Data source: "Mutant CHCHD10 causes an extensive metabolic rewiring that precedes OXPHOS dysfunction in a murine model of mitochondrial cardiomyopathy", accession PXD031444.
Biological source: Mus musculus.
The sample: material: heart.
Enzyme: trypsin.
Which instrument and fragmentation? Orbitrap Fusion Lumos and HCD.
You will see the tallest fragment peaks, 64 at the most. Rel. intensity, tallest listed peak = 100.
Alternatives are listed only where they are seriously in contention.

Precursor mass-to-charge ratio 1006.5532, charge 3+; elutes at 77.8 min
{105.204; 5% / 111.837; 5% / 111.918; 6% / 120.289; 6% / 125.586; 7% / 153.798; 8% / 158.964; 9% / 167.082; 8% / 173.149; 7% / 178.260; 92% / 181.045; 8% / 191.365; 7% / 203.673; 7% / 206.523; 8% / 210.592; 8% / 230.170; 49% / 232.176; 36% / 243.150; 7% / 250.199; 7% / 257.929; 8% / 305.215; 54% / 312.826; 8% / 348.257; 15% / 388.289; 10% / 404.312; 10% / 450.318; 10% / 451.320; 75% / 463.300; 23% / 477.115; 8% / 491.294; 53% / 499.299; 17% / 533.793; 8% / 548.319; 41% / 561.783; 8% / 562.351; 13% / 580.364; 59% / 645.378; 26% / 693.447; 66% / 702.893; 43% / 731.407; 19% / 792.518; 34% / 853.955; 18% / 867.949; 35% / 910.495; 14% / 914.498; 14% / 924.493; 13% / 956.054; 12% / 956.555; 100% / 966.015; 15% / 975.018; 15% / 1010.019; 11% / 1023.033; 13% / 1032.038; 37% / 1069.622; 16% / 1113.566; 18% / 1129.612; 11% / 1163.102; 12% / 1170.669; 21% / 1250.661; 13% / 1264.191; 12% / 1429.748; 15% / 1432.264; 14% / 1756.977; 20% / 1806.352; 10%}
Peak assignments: y1 +K(tmtpro) 451.320, y2 +E 580.364, y3 +L 693.447, y4 +V 792.518, y6 +NY 1069.622, y7 +T 1170.669, y18++ 1264.191, b1 +(tmtpro)-W 491.294, b2 +G 548.319, b7++ 702.893, b8++ +G 731.407, b11++ +GSE 867.949, b12++ +I 924.493, b13++ +T 975.018, b14++ +N 1032.038, b15++ +Y 1113.566, b16++ +V 1163.102, y2-H2O 562.351, y15-H2O++ 1129.612, b13-H2O++ 966.015, b14-H2O++ 1023.033, a1 463.300, cleaved tag 305.215
Putative IDs:
#1 (tmtpro)-WGPPK(tmtpro)DDGGSEITNYVLEK(tmtpro) - 0.99
PTMs: a TMTpro tag on the N-terminus, a TMTpro tag on K5 and a TMTpro tag on K19
Formula: C118[13C]21H216N26[15N]6O41
Monoisotopic mass: 3016.6327 Da
Precursor mass error: +1.7 ppm
Explained intensity: 51%
Protein match: Titin (Ttn, A2ASS6)
Protein's organism: Mus musculus